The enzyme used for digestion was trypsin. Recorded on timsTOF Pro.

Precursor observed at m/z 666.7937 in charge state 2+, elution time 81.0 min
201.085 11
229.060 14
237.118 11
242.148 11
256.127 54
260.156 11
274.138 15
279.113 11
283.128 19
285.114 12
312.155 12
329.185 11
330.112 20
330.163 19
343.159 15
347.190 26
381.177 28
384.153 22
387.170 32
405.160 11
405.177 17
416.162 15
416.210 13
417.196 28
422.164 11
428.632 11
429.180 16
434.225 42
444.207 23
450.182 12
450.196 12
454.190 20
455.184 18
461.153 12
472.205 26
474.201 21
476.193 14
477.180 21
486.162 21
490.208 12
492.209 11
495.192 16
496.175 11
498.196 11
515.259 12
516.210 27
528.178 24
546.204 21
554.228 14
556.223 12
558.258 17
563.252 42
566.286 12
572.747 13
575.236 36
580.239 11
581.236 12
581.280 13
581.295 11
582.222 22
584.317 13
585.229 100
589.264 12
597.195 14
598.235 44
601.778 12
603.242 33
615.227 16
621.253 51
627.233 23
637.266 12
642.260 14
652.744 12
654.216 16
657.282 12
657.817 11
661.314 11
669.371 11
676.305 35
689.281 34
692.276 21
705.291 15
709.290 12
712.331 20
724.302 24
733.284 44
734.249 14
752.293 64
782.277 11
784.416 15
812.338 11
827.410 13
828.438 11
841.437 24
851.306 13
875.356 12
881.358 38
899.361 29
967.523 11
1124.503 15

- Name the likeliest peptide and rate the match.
  SSVMSEMFSSQL
Conf.: 99%

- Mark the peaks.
  y2-18 242.148
b3-18 256.127
y2 260.156
b3 274.138
y3-18 329.185
y3-17 330.163
y3 347.190
b4-18 387.170
b4 405.177
y4-18 416.210
y4-17 417.196
y4 434.225
FSSQ internal 450.196
b5-18 474.201
b5 492.209
SEMF internal 495.192
y5 581.295
b6-18 603.242
b6 621.253
y6 712.331
a7 724.302
b7 752.293
b8-18 881.358
b8 899.361

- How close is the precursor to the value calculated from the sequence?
  The theoretical value, m/z 666.7941, yields a relative error of -0.7 ppm.

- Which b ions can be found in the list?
  b3, b4, b5, b6, b7 and b8.

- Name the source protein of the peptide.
  Haptoglobin (hp, A0A1S3PTD3, Salmo salar), residues 305 to 316.

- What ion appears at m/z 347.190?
  m/z 347.190 is due to y3, that is, the last 3 residues (SQL), charge 1+.